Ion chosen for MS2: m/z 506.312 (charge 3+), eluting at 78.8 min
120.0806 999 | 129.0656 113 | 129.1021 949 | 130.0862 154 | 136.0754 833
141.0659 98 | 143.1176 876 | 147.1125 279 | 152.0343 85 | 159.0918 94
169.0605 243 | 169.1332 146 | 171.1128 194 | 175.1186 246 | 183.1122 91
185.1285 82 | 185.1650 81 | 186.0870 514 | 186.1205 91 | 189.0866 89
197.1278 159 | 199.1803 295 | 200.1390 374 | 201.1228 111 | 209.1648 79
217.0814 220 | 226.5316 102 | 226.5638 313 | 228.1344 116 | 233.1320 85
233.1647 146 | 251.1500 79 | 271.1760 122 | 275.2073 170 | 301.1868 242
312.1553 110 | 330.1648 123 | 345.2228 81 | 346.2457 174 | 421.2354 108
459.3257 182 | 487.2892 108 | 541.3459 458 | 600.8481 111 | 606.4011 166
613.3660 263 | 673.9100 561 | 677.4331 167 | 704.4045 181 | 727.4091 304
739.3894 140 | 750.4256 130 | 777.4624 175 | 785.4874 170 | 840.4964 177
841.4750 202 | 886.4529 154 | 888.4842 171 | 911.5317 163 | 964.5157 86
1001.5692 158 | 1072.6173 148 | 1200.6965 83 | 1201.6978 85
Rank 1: GLSLREALAFIAKK (firm, 99%)
Formula: C70H121N19O18
Matched intensity: 40%
Cleavages seen: 8 of 13
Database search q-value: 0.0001
Taxon: Fervidobacterium pennivorans
Neutral mass: 1515.914 Da
Assignments: 120.08 -> Imm-F, 129.10 -> y_1-H2O, 130.09 -> y_1-NH3, 143.12 -> a_2, 147.11 -> y_1, 171.11 -> b_2, 275.21 -> y_2, 346.25 -> y_3, 459.33 -> y_4, 487.29 -> y_9-NH3++, 606.40 -> y_5, 673.91 -> y_12++, 677.43 -> y_6, 727.41 -> b_7, 840.50 -> b_8, 911.53 -> b_9

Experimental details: The specimen is from Fervidobacterium pennivorans DSM 9078. Digestion was done with trypsin. The data come from Orbitrap Exploris 480.